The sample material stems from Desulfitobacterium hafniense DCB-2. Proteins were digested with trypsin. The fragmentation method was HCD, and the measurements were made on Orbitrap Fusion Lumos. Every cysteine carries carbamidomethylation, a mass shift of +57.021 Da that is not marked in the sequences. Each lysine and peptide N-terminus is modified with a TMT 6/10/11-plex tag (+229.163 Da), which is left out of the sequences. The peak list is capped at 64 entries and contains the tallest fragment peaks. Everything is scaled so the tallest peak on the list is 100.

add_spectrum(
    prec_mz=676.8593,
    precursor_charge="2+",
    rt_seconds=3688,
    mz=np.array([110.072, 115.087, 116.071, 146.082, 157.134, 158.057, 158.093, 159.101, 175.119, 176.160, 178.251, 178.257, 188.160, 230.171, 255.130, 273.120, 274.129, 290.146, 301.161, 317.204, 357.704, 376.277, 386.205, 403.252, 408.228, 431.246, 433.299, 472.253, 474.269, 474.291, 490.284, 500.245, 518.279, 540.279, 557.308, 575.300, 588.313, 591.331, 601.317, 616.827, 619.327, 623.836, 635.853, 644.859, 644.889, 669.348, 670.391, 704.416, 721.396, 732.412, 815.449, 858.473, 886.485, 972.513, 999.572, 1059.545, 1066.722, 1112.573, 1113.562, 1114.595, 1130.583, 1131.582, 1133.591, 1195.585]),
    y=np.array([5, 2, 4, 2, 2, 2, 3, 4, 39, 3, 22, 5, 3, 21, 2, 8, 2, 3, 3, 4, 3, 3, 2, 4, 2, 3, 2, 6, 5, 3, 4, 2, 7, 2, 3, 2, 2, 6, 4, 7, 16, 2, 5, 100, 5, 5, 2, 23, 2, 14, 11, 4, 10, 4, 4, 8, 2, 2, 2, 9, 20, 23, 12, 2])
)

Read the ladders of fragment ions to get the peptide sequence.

With m/z 676.8593 and charge 2+, the precursor has a neutral mass of 1351.704 Da.

y fragments, read from the C-terminus, starting with one water and one proton (19.018):
y1 175.119: +156.101 = R
y2 290.146: +115.027 = D
y4 474.269: +184.123 = a gap, perhaps A + L/I
Intact peptide (MH+) less the final y ion: 878.44 = a gap, left open

The b ladder begins at 1.007 (a proton) and is read from the N-terminus:
b1 317.204: +316.197 = S with the terminal +229.16
b2 431.246: +114.042 = N
b3 518.279: +87.033 = S
b4 619.327: +101.048 = T
b5 732.412: +113.085 = L/I

b 732.412 plus y 474.269 differs from the neutral mass plus two protons by 147.04 = M(+15.99)

These steps get as far as SNSTLM[Oxidation][gap 184.123]DR, leaving the gaps open. Any L could be I.

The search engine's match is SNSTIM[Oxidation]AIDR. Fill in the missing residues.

184.123 Da is AI, whose residues add up to 184.121.
Whole peptide: calculated 1351.697 Da, measured 1351.704.

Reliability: 99%
Fragment ions: 644.859: precursor-CH4SO^2+; 175.119: y1; 704.416: a5; 230.171: intact tag; 619.327: b4; 732.412: b5; 815.449: b6-CH4SO; 886.485: b7-CH4SO; 1114.595: b9-CH4SO; 273.120: y2-NH3; 518.279: b3; 591.331: a4; 474.269: y4; 317.204: b1; 490.284: a3; 972.513: y9-CH4SO; 858.473: y8-CH4SO; 601.317: b4-H2O; 403.252: a2; 999.572: b8-CH4SO; 158.093: y1-NH3; 431.246: b2; 557.308: y5-CH4SO; 290.146: y2; 386.205: y3-NH3; 670.391: y6-CH4SO